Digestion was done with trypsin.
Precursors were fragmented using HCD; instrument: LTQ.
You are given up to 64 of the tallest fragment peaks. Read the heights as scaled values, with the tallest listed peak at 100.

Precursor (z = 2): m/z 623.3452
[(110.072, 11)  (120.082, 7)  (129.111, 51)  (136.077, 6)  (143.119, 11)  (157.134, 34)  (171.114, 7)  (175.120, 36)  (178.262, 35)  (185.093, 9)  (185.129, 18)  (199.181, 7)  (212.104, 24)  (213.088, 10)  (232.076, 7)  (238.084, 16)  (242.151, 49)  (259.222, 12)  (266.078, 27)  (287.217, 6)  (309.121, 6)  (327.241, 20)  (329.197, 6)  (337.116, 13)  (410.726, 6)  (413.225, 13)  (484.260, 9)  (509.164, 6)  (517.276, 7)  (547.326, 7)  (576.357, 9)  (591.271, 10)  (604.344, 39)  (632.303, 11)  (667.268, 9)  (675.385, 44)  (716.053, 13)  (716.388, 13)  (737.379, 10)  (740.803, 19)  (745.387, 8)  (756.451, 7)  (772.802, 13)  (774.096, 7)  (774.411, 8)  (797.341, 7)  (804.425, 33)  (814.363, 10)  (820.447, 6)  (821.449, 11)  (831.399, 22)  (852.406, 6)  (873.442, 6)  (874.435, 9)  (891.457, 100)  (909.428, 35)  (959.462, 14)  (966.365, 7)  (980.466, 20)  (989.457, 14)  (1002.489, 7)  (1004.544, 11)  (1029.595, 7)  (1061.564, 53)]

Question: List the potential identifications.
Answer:
1. ALGLSEAGSATIR [0.99]

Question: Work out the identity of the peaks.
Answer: 891.457 (y9), 1061.564 (y11), 242.151 (b3), 675.385 (y7), 604.344 (y6), 175.120 (y1), 157.134 (a2), 804.425 (y8), 185.129 (b2), 1004.544 (y10), 143.119 (int(LG-CO)), 874.435 (y9-NH3), 547.326 (y5), 171.114 (int(LG)), 873.442 (y9-H2O)

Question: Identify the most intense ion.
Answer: m/z 891.457: y9, the last 9 residues (SEAGSATIR), charge 1+.

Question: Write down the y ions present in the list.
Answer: y1, y5, y6, y7, y8, y9, y10 and y11.

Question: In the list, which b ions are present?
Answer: b2 and b3.